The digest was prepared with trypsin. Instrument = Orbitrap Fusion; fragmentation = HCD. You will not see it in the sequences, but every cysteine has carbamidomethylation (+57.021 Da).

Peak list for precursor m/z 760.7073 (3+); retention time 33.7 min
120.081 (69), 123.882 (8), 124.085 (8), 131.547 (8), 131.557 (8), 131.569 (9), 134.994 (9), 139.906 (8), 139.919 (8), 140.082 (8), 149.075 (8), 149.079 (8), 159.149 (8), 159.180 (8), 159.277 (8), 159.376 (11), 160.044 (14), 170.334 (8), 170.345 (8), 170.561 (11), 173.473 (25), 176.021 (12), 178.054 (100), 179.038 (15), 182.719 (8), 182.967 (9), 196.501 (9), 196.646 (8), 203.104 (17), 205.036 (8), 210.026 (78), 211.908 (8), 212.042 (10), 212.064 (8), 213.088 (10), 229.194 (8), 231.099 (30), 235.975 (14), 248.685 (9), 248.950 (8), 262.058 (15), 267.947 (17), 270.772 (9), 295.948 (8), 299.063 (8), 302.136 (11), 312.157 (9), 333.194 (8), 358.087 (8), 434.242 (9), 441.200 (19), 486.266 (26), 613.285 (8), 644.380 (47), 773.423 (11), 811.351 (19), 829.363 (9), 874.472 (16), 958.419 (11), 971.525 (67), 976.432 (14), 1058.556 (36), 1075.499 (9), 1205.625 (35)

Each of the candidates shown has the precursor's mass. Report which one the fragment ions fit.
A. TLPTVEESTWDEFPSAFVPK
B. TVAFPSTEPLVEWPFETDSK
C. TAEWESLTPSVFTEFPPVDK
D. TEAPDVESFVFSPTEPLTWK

Candidate D.

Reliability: confident
Ions assigned:
- F immonium, 120.081
- a2+, 203.104
- b2-H2O+, 213.088
- b2+, 231.099
- b3+, 302.136
- internal PDV, 312.157
- y2+, 333.194
- y3+, 434.242
- internal PDVE, 441.200
- y8++, 486.266
- b6+, 613.285
- y5+, 644.380
- y6+, 773.423
- b8-H2O+, 811.351
- b8+, 829.363
- y7+, 874.472
- b9-H2O+, 958.419
- y8+, 971.525
- b9+, 976.432
- y9+, 1058.556
- b10+, 1075.499
- y10+, 1205.625